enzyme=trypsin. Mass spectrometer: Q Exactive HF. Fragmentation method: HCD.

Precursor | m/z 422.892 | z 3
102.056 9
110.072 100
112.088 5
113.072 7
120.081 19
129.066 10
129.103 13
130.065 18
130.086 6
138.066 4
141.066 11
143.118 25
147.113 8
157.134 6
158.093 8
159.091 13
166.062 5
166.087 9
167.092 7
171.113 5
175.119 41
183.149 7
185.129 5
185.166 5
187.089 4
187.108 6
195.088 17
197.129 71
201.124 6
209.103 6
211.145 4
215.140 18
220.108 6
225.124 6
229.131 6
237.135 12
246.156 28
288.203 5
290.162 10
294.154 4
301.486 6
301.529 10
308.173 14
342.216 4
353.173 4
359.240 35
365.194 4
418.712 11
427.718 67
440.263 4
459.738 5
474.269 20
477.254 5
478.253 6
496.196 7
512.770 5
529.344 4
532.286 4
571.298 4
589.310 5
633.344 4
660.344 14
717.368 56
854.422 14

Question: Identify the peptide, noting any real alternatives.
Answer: ELAVHGWDLAR
Confidence: secure

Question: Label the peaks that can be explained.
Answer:
- a1, 102.056
- immonium H, 110.072
- immonium R-NH3, 112.088
- int(AV-CO), 143.118
- int(LA-CO), 157.134
- y1-NH3, 158.093
- immonium W, 159.091
- int(HG-CO), 167.092
- int(AV), 171.113
- y1, 175.119
- int(LA), 185.129
- int(HG), 195.088
- a2, 215.140
- b2-H2O, 225.124
- y2-NH3, 229.131
- int(VH), 237.135
- y2, 246.156
- int(VHG), 294.154
- int(AVH), 308.173
- y3-NH3, 342.216
- y3, 359.240
- int(AVHG), 365.194
- y7-H2O++, 418.712
- y7++, 427.718
- y4, 474.269
- y8++, 477.254
- int(HGWD), 496.196
- y9++, 512.770
- b5-H2O, 532.286
- b6-H2O, 589.310
- y5, 660.344
- y6, 717.368
- y7, 854.422